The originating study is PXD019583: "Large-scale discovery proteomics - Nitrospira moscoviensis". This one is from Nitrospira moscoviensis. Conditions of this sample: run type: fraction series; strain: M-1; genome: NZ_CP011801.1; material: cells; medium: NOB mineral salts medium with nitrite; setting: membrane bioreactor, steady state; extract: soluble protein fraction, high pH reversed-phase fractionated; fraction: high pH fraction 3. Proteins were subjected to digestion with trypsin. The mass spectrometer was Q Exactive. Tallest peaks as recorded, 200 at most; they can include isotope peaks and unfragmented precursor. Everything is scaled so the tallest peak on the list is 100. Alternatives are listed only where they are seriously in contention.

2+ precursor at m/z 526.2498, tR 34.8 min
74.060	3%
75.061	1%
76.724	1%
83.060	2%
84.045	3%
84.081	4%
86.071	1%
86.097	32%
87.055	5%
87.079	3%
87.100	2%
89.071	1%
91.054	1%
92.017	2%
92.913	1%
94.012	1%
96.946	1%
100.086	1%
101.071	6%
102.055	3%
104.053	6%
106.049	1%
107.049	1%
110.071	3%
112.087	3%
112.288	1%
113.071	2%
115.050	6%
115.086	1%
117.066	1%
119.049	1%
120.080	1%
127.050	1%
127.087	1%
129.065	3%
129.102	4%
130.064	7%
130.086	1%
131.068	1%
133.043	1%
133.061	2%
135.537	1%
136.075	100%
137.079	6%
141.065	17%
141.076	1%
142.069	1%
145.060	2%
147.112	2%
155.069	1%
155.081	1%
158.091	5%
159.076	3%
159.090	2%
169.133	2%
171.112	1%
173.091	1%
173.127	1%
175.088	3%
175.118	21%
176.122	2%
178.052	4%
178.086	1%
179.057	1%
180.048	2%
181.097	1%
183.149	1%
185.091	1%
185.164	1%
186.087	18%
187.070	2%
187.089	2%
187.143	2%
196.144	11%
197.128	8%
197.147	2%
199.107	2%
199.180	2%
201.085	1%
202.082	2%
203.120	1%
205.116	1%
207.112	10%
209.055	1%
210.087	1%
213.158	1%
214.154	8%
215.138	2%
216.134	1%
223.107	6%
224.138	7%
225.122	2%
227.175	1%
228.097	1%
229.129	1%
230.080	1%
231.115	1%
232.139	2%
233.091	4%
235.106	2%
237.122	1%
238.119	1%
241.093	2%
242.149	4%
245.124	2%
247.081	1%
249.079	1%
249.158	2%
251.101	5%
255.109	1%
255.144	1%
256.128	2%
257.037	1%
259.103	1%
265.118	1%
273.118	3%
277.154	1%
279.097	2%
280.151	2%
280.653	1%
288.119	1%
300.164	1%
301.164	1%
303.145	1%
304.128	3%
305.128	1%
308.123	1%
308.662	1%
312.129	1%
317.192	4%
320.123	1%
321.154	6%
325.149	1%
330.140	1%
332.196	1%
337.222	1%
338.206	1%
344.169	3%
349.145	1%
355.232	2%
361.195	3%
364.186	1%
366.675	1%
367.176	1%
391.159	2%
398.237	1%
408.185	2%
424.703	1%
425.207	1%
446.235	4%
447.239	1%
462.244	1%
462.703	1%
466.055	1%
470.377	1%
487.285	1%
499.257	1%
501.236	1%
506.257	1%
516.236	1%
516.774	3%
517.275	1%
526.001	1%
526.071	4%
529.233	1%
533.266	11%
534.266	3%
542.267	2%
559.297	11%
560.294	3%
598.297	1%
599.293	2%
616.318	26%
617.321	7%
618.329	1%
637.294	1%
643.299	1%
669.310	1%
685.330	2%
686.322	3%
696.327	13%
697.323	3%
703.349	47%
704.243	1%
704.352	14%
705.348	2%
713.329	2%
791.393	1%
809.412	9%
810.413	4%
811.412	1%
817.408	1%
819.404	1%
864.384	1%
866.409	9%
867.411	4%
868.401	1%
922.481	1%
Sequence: GGAYSGPTWR (very high)
PTMs: none
Chemical formula: C47H66N14O14
Calculated mass: 1050.4883 Da
Mass error: -3.1 ppm
Matched intensity: 52%
Backbone bonds with an ion: 8 of 9
Protein's organism: Nitrospira moscoviensis
Observed mass: 1050.485 Da
Stretches of unproven order: none
Assigned peaks:
mz,ion
74.060,imm. T
87.055,a2
101.071,int. GA-CO
112.087,imm. R-NH3
115.050,b2
117.066,int. SG-CO
127.050,int. SG-H2O
127.087,int. GP-CO
129.065,int. GA
136.075,imm. Y
137.079,imm. Y 13C
145.060,int. SG
155.081,int. GP
158.091,a3
159.090,imm. W
171.112,int. PT-CO
175.118,y1
176.122,y1 13C
181.097,int. PT-H2O
186.087,b3
187.089,b3 13C
199.107,int. PT
207.112,int. AY-CO
223.107,int. YS-CO
233.091,int. YS-H2O
235.106,int. AY
238.119,int. GPT-H2O
251.101,int. YS
256.128,int. GPT
308.123,int. YSG
308.662,y5(2+)
321.154,a4
344.169,y2-NH3
349.145,b4
361.195,y2
424.703,y7-H2O(2+)
425.207,y7-H2O(2+) 13C
462.244,y3
542.267,y4-NH3
559.297,y4
599.293,y5-NH3
616.318,y5
617.321,y5 13C
618.329,y5 13C2
686.322,y6-NH3
703.349,y6
704.352,y6 13C
866.409,y7
867.411,y7 13C